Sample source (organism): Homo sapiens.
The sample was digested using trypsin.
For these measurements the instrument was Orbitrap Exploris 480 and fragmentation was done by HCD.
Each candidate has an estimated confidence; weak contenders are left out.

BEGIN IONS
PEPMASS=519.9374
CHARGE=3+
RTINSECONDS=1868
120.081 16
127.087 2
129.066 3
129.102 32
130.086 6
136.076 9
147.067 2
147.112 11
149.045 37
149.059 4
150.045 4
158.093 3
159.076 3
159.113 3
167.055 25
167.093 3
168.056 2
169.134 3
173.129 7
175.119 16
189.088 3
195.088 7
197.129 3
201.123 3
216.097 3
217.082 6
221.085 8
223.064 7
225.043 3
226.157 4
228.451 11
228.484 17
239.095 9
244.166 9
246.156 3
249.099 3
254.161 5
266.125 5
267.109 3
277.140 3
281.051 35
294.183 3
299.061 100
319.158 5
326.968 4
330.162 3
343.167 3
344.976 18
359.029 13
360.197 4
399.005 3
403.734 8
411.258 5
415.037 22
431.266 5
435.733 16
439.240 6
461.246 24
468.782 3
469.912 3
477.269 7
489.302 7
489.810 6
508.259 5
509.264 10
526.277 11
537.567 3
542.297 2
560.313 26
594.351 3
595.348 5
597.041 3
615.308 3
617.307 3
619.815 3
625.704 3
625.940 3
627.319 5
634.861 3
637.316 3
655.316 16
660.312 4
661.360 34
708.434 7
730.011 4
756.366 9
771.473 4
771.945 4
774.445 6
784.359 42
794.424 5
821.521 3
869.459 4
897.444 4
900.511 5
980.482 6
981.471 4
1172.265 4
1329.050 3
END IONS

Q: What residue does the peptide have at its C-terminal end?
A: That is arginine (R).

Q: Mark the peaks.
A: 158.093 [y1-17], 175.119 [y1], 246.156 [y2], 319.158 [b7-18^2+], 343.167 [y3-17], 360.197 [y3], 439.240 [b5], 461.246 [y4], 508.259 [b6-18], 526.277 [b6], 542.297 [y5-18], 560.313 [y5], 627.319 [a7], 637.316 [y12^2+], 655.316 [b7], 661.360 [y6], 756.366 [a8], 774.445 [y7], 784.359 [b8], 897.444 [b9], 980.482 [b10-18], 981.471 [b10-17]

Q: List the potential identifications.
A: RAGPGSEELTVTNAR
P(correct): 99%

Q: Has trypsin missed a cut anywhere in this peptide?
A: Uncut after R1; total 1.

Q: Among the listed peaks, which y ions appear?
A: y1, y2, y3, y4, y5, y6, y7 and y12.

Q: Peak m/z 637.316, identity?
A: That's y12^2+ at m/z 637.316, in other words the last 12 residues (PGSEELTVTNAR), charge 2+.